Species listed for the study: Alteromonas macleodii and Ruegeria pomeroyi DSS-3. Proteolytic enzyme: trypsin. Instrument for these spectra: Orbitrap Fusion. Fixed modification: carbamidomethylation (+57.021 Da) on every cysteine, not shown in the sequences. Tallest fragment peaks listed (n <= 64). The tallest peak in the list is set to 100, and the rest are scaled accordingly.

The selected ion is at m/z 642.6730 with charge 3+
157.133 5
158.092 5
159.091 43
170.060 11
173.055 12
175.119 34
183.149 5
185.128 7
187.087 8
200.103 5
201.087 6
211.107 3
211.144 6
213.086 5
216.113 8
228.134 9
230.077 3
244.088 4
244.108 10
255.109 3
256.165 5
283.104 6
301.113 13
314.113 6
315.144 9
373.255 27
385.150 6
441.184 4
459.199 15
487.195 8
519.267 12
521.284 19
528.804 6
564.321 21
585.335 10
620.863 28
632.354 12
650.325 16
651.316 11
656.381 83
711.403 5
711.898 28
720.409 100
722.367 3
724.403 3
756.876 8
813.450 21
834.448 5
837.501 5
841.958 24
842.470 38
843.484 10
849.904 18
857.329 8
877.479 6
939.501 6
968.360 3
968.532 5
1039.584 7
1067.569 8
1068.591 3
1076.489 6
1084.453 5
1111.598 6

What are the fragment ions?
157.133 internal AL-CO; 158.092 y1-NH3; 159.091 immonium W; 173.055 b2; 175.119 y1; 185.128 internal AL; 200.103 internal QA; 213.086 internal PD; 216.113 internal GW-CO; 244.108 internal GW; 256.165 internal ALA; 283.104 b4-H2O; 301.113 b4; 315.144 internal WQ; 373.255 y3; 459.199 a5; 487.195 b5; 528.804 y9++; 564.321 y10++; 585.335 y5; 620.863 y11++; 656.381 y12++; 711.403 y13-H2O++; 711.898 y13-NH3++; 720.409 y13++; 724.403 y6-NH3; 813.450 y14++; 837.501 y7-NH3; 841.958 y15++; 877.479 y16++; 968.532 y8-NH3

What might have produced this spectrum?
GDAGWQALAAMLRPDVVR
Certainty: secure, 99%

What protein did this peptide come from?
Glucose-6-phosphate 1-dehydrogenase (zwf-2, Q5LP19, Ruegeria pomeroyi), residues 97 to 114.

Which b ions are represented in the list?
b2, b4 and b5.

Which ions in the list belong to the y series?
y1, y3, y5, y9, y10, y11, y12, y13, y14, y15 and y16.

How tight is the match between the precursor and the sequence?
The m/z calculates to 642.6720, so the error is +1.6 ppm.